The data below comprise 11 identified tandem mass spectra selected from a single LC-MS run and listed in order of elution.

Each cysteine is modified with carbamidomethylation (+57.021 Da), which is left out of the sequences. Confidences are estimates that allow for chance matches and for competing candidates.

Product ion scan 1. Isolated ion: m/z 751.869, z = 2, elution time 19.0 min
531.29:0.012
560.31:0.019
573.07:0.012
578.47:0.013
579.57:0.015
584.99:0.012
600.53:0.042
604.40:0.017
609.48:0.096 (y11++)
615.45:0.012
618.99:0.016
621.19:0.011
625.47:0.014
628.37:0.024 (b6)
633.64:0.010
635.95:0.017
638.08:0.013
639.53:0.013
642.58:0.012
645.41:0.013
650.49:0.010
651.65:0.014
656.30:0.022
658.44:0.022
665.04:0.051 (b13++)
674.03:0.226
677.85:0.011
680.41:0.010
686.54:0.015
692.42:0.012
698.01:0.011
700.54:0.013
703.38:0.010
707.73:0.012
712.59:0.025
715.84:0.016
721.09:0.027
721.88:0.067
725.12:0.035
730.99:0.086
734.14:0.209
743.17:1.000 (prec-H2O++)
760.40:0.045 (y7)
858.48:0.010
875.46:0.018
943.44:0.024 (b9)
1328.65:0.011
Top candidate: LGDRGEDAERGTAR
P(correct): 0.99
Monoisotopic mass: 1501.7233 Da

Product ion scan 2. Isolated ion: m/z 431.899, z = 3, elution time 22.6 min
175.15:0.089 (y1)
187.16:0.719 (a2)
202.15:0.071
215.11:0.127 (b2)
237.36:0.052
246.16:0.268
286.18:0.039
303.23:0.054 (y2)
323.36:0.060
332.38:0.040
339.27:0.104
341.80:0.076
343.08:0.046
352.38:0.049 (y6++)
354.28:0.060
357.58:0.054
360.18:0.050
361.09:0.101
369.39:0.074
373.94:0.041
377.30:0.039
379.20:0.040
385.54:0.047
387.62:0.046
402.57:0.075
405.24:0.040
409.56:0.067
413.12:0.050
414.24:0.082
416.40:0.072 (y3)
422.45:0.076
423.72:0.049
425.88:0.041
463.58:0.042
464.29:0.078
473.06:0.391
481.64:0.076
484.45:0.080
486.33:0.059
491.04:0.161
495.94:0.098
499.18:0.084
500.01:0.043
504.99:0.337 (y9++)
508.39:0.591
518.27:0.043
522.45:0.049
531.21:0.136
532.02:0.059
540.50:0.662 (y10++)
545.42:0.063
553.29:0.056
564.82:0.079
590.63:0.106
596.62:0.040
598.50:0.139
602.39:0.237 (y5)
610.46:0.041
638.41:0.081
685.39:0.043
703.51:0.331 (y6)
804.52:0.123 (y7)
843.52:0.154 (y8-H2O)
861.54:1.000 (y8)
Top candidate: TIAM[Oxidation]GTTEGLKR
P(correct): 0.99
Monoisotopic mass: 1292.6758 Da

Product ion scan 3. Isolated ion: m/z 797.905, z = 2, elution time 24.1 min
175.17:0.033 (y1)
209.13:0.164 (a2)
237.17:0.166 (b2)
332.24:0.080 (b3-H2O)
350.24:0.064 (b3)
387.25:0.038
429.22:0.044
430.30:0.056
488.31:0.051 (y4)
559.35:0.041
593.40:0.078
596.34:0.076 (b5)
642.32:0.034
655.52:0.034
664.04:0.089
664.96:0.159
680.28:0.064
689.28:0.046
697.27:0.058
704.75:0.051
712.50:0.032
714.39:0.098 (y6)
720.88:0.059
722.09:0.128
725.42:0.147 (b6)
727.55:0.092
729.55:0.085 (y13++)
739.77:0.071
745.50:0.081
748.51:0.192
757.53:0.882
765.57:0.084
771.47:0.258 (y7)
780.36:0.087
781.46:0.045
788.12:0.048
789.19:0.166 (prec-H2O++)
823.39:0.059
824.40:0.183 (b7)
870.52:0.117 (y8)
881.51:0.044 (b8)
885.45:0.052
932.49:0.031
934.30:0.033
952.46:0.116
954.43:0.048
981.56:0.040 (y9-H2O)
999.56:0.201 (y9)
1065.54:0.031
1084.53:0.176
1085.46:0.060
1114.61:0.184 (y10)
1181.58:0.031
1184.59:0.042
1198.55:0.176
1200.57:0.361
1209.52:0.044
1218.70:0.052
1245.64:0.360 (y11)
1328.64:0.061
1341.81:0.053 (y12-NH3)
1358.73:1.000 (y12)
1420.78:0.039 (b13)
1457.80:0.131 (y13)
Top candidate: HVIMDEVGPEGQKR
P(correct): 0.99
Monoisotopic mass: 1593.7933 Da

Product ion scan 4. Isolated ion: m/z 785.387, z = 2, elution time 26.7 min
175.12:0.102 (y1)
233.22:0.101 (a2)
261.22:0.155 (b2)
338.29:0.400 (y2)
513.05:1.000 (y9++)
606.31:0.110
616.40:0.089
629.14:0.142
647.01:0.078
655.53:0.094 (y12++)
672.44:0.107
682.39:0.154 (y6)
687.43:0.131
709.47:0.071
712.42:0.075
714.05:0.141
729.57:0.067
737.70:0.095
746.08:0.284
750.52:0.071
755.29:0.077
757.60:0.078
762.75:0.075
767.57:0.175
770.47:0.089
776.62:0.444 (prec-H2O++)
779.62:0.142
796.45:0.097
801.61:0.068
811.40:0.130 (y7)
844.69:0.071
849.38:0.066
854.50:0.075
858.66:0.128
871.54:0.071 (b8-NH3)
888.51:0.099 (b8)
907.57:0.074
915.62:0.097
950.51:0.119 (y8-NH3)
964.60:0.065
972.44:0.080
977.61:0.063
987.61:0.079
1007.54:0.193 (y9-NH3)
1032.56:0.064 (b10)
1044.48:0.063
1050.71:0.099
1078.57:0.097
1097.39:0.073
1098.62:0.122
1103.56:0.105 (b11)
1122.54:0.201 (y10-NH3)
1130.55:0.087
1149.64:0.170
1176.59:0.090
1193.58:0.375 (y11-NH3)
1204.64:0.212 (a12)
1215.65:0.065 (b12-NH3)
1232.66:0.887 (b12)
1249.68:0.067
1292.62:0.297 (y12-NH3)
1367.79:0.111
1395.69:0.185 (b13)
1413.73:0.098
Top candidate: FLVADGRESGAEYR
P(correct): 0.99
Monoisotopic mass: 1568.7583 Da

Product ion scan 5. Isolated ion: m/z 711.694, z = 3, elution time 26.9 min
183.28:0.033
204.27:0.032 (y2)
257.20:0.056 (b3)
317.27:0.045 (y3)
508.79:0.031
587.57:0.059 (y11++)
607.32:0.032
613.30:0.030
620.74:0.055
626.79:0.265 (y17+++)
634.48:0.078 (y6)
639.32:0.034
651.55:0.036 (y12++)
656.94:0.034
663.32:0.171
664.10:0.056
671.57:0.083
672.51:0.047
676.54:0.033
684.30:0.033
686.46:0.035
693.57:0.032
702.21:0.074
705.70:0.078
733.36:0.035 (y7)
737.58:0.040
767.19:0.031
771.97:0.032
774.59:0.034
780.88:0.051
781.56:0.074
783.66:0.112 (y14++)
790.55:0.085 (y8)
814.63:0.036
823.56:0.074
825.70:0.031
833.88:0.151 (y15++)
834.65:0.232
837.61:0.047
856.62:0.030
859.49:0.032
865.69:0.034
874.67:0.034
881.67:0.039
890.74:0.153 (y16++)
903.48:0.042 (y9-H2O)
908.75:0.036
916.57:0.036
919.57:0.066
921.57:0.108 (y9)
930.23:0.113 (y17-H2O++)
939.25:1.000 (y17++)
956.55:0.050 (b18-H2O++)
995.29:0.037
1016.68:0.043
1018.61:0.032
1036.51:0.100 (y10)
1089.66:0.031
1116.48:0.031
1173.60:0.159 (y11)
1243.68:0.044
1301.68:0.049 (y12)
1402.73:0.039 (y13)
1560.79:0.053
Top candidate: AGQPLTYTKHDMGVSTEIGK
P(correct): 0.99
Monoisotopic mass: 2132.0572 Da

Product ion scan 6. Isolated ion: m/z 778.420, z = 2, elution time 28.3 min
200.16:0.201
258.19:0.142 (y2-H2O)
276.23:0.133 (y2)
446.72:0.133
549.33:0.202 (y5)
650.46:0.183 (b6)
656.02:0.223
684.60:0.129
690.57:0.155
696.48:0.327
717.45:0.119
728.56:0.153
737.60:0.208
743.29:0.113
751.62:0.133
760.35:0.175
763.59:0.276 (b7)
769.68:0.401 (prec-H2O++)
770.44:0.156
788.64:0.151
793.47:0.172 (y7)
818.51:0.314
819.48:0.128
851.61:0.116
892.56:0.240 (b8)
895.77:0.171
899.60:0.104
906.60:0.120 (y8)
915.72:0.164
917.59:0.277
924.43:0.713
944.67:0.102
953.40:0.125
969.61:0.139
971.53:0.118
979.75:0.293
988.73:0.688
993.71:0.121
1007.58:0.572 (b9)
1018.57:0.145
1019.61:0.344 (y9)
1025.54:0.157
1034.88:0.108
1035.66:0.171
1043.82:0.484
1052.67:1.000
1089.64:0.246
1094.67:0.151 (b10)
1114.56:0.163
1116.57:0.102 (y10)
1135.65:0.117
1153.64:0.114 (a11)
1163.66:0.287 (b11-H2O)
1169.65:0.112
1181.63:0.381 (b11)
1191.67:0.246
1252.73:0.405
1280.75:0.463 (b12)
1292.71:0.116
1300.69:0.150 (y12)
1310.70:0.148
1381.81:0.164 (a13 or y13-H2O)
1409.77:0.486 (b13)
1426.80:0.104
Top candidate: RVPSPLLEDSSVEK
P(correct): 0.99
Monoisotopic mass: 1554.8253 Da

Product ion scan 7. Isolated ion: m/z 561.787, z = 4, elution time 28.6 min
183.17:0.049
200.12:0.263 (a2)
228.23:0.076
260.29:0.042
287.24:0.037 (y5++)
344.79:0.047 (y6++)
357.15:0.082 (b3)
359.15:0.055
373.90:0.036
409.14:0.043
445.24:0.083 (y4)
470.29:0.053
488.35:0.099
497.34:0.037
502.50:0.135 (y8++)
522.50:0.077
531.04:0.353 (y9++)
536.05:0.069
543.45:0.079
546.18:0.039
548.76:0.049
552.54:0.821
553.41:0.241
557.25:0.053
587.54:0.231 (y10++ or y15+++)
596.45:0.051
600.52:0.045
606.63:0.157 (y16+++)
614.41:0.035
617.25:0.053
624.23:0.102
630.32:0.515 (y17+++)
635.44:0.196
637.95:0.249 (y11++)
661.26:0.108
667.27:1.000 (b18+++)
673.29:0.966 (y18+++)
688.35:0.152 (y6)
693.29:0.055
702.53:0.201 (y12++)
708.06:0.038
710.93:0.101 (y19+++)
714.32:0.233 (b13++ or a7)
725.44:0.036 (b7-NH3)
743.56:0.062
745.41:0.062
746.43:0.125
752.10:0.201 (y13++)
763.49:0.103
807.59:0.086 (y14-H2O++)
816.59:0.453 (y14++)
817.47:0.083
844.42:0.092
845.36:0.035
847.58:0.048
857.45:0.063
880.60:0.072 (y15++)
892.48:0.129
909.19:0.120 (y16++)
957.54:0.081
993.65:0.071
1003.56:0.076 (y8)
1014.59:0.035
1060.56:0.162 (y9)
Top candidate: NLEAGKEVETLGWEDKQAAR
P(correct): 0.99
Monoisotopic mass: 2243.1182 Da

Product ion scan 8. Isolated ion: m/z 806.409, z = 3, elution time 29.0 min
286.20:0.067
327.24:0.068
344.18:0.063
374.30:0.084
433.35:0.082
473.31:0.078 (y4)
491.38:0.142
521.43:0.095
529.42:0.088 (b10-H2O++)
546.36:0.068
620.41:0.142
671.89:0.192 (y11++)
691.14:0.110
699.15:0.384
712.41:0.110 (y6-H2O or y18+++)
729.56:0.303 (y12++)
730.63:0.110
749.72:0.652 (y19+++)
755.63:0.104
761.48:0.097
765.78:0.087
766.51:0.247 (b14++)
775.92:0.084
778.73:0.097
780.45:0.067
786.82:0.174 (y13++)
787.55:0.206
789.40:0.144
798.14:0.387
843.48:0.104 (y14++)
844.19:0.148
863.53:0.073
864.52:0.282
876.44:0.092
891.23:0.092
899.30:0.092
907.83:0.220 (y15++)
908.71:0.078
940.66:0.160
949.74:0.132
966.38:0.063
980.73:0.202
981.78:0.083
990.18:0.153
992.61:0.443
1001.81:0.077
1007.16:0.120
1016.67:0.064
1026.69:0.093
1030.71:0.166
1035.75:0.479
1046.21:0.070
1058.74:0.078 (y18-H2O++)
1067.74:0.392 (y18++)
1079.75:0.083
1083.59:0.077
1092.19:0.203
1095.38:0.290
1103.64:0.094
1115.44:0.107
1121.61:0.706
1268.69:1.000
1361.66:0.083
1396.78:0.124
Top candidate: AVLGDM[Oxidation]ELDDTLNKRQEINAR
P(correct): 0.99
Monoisotopic mass: 2416.2016 Da

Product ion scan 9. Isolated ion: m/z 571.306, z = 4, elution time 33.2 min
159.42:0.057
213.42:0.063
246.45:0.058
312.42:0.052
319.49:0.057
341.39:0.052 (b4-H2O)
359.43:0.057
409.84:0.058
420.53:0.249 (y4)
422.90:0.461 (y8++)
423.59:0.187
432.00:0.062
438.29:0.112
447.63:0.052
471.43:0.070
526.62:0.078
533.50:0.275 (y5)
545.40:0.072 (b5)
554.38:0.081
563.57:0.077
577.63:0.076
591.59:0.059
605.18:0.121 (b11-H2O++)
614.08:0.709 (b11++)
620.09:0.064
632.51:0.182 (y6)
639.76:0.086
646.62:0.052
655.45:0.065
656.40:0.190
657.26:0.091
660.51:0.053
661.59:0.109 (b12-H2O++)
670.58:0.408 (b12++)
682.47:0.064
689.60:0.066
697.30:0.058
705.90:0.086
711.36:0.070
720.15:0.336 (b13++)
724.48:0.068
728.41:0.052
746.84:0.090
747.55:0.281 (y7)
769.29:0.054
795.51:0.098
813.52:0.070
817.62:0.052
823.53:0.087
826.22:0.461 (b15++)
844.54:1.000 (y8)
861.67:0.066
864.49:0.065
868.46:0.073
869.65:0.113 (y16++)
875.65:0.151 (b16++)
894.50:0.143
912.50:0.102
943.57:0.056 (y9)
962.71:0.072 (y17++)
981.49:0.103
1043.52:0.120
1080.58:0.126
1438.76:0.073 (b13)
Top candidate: TGSLWATEKHDIVPDVLTTAK
P(correct): 0.99
Monoisotopic mass: 2281.1954 Da

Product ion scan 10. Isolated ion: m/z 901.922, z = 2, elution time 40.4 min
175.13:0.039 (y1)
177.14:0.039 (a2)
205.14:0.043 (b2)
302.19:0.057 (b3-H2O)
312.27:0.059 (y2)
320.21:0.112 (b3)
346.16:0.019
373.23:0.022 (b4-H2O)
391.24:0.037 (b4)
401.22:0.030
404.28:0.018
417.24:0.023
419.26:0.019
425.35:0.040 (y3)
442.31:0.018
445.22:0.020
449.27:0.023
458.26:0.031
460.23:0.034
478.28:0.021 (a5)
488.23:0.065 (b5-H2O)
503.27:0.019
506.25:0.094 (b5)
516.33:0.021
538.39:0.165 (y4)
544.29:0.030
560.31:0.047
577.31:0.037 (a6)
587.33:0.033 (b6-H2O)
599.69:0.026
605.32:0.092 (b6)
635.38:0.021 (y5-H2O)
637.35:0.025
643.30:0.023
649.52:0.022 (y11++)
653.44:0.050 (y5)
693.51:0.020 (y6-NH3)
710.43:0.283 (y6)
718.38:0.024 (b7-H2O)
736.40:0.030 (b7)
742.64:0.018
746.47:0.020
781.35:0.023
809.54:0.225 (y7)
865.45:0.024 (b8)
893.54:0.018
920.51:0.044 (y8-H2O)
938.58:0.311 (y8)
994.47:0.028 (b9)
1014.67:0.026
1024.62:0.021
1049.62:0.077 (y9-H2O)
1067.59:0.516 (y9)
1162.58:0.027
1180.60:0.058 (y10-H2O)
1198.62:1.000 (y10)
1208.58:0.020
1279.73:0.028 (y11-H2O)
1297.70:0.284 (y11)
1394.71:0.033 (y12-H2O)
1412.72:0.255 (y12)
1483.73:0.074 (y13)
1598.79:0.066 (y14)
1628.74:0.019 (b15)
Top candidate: GFDADVMEEVGDLIHR
P(correct): 0.99
Monoisotopic mass: 1801.8305 Da

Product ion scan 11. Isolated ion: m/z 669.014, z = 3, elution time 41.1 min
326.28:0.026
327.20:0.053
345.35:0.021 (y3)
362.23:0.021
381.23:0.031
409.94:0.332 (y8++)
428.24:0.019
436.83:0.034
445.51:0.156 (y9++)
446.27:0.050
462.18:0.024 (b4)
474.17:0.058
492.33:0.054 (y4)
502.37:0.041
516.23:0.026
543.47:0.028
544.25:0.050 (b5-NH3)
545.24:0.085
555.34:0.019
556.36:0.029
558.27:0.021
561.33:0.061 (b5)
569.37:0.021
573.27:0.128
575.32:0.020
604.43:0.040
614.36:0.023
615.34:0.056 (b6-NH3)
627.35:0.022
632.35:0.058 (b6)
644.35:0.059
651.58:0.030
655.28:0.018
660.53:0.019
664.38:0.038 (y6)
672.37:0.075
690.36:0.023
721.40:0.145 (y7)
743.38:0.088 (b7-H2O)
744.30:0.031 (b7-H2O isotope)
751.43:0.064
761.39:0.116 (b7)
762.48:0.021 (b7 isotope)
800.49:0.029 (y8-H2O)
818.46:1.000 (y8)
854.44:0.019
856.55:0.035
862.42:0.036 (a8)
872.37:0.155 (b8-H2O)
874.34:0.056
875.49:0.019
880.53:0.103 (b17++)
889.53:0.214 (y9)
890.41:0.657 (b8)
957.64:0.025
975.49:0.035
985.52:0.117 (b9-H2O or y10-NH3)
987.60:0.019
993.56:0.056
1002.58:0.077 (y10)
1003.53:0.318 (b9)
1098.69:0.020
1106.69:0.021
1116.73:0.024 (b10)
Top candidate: QAFDVAEELLAPGGDFVVK
P(correct): 0.99
Monoisotopic mass: 2004.0204 Da

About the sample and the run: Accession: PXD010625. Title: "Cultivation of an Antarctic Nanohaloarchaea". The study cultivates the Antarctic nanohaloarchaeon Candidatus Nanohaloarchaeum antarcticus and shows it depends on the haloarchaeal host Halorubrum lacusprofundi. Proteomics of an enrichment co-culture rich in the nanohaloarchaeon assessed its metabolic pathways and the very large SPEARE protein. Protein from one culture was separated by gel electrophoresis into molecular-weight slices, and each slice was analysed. The sample: run type: fraction series; organism: Candidatus Nanohaloarchaeum antarcticus with Halorubrum lacusprofundi (enrichment co-culture); material: cells (whole cell protein extract); extract: SDS-PAGE gel slice, in-gel trypsin digest; fraction: gel slice below 52 kDa. Proteins were proteolysed with trypsin. For these measurements the instrument was Orbitrap Fusion Lumos. Fragment m/z values are accurate only to about 0.5.